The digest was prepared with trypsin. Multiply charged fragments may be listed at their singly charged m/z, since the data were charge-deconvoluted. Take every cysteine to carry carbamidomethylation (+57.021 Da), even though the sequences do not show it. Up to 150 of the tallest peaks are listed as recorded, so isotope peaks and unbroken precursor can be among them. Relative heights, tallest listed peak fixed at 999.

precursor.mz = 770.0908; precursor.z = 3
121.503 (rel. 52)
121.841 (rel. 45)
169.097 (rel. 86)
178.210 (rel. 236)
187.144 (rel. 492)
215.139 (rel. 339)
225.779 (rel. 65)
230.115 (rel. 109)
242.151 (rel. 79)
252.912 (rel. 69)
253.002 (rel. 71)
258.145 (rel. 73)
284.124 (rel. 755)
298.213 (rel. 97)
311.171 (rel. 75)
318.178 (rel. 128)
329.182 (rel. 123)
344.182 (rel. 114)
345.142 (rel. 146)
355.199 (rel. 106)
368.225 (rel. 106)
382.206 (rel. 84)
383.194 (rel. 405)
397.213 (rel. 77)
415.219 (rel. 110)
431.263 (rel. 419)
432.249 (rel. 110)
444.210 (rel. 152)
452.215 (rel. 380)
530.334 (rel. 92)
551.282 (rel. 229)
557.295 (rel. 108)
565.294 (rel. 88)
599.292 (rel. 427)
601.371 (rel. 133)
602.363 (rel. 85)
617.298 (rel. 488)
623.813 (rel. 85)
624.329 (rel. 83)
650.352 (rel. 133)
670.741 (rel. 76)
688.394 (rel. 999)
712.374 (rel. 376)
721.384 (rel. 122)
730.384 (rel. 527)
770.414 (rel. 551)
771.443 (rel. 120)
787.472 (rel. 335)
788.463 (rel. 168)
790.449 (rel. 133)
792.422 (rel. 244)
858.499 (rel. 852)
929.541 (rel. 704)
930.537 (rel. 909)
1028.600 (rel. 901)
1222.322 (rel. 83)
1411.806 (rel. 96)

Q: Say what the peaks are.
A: internal PA at 169.097 | a(2) at 187.144 | b(2) at 215.139 | internal VAA at 242.151 | internal AVS at 258.145 | internal PAD at 284.124 | y(3) at 318.178 | internal AAVS at 329.182 | b(3) at 344.182 | internal PADV at 383.194 | b(4)-H2O at 397.213 | b(4) at 415.219 | y(4) at 431.263 | internal PAPAD at 452.215 | y(5) at 530.334 | internal PAPADV at 551.282 | b(6)-H2O at 599.292 | y(6) at 601.371 | b(6) at 617.298 | y(7) at 688.394 | b(7)-H2O at 712.374 | b(7) at 730.384 | y(8) at 787.472 | y(9) at 858.499 | y(10) at 929.541 | y(11) at 1028.600

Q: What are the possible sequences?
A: TLEAMALPAPADVVAAVSAVLGNK
Reliability: 99%